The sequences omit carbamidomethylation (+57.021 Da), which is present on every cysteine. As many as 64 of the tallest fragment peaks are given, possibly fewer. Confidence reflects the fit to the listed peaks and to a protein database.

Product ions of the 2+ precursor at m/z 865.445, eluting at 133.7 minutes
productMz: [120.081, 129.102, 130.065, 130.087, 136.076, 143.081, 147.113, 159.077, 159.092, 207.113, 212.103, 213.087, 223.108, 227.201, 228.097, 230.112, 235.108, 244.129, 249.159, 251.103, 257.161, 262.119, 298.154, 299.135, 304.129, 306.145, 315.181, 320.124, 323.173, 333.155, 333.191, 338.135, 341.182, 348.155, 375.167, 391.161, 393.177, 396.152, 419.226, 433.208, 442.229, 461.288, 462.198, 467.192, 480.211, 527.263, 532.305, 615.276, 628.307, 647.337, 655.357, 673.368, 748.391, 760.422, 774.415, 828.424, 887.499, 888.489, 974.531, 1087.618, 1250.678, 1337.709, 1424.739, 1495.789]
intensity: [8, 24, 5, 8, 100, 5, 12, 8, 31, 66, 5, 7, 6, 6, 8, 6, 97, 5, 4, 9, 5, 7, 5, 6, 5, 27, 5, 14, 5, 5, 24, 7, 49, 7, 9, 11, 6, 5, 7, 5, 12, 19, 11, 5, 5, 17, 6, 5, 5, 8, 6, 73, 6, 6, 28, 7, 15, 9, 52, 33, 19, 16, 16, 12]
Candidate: YAASSYLSLTPDKWK (secure)
Share of listed intensity explained: 85% | Observed mass: 1728.875 Da | Residues the ladder does not order: Y1-A2, P11-D12
Fragment ions: 129.102 y1-H2O; 130.087 y1-NH3; 136.076 Imm-Y; 143.081 int(AA); 147.113 y1; 159.077 int(AS); 159.092 Imm-W; 207.113 a2; 212.103 int(AAS-H2O); 213.087 int(PD); 223.108 int(SY-CO); 230.112 int(AAS); 235.108 b2; 244.129 int(DK); 251.103 int(SY); 306.145 b3; 315.181 y2-H2O; 320.124 int(SSY-H2O); 333.191 y2; 338.135 int(SSY); 341.182 int(PDK); 375.167 b4-H2O; 393.177 b4; 442.229 int(TPDK); 461.288 y3; 462.198 b5-H2O; 480.211 b5; 527.263 int(PDKW); 655.357 y5-H2O; 673.368 y5; 748.391 y13²⁺; 774.415 y6; 887.499 y7; 974.531 y8; 1087.618 y9; 1250.678 y10; 1337.709 y11; 1424.739 y12; 1495.789 y13

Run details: Species sampled: Canis lupus familiaris. Sample details: material: serum; extract: SCX elution 100 mM NH4HCO3. The protease here was trypsin. Spectrometer: Q Exactive.